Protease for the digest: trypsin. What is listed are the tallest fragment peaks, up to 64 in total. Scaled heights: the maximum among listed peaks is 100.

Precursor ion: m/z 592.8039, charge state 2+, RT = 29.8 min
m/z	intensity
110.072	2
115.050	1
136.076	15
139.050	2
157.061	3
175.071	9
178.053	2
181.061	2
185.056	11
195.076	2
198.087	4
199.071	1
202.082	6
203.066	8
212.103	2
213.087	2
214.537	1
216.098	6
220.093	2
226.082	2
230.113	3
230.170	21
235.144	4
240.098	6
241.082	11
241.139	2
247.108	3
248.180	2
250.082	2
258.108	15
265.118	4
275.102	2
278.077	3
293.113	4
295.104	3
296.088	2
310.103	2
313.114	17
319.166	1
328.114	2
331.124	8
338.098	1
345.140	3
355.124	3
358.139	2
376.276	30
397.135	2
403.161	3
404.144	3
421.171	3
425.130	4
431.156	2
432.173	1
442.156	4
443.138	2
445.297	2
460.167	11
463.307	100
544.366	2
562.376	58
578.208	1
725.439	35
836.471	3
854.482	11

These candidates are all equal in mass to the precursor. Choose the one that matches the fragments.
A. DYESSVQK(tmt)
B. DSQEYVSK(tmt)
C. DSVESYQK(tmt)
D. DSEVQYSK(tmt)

B. Number of matched b and y ions: 1 for A, 8 for B, 2 for C and 3 for D.

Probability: 99%
Fragment ions:
376.276 → y1+
463.307 → y2+
562.376 → y3+
725.439 → y4+
854.482 → y5+
203.066 → b2+
331.124 → b3+
460.167 → b4+
445.297 → y2-H2O+
544.366 → y3-H2O+
836.471 → y5-H2O+
185.056 → b2-H2O+
313.114 → b3-H2O+
442.156 → b4-H2O+
443.138 → b4-NH3+
175.071 → a2+
432.173 → a4+
198.087 → internal SQ-H2O
216.098 → internal SQ
230.113 → internal QE-CO
240.098 → internal QE-H2O
258.108 → internal QE
265.118 → internal EY-CO
275.102 → internal EY-H2O
293.113 → internal EY
345.140 → internal SQE
403.161 → internal QEY-H2O
421.171 → internal QEY
136.076 → imm Y
230.170 → whole tag